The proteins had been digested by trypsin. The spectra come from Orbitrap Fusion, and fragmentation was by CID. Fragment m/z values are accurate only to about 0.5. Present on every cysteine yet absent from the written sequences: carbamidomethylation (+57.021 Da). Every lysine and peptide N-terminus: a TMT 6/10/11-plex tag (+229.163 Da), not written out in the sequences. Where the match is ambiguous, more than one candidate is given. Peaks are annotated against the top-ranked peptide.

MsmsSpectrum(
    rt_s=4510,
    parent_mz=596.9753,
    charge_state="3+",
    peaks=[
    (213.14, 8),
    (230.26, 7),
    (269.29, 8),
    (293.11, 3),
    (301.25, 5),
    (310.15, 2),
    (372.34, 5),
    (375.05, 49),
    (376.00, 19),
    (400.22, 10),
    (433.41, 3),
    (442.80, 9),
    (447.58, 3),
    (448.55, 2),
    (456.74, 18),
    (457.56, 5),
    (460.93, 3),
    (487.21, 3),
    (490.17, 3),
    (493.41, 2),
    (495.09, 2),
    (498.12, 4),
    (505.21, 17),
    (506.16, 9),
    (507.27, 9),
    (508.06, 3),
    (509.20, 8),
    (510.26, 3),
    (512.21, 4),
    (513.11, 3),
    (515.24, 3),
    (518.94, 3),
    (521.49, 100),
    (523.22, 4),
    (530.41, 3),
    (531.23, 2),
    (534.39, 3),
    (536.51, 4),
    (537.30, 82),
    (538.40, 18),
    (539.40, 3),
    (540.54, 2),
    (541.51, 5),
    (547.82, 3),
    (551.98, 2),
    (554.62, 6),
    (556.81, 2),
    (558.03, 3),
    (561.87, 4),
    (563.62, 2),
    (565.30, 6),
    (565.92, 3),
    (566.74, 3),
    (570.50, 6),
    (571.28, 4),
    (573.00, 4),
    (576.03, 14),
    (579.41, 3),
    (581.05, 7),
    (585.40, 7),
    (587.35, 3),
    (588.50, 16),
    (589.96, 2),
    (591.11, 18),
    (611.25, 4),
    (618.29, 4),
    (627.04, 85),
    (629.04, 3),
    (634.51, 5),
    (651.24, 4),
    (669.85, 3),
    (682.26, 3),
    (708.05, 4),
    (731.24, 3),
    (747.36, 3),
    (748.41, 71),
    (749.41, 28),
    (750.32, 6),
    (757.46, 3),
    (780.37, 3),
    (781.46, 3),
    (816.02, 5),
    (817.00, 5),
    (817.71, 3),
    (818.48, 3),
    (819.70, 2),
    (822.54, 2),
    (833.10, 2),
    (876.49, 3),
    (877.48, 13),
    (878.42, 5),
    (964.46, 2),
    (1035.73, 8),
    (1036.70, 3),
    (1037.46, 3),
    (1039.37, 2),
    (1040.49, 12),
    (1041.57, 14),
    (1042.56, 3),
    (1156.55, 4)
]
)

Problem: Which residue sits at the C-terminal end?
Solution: That is arginine (R).

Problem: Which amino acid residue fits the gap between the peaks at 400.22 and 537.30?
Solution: Peak-to-peak difference 137.08; matches histidine (H), residue mass 137.06.

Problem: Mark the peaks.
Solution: 651.24 = y5; 748.41 = y6 +P; 877.48 = y7 +E; 1040.49 = y8 +Y; 627.04 = y10^2 +PD; 301.25 = b1 +A; 400.22 = b2 +V; 537.30 = b3 +H; 456.74 = b6^2 +PDY; 1041.57 = b7 +E; 521.49 = b7^2; 505.21 = y4-NH3; 591.11 = p-H2O^3; 538.40 = b3 isotope; 878.42 = y7 isotope; 1042.56 = b7 isotope

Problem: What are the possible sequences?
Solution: AVHPDYEPEFVTR (high)

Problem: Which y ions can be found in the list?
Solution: y5, y6, y7, y8 and y10.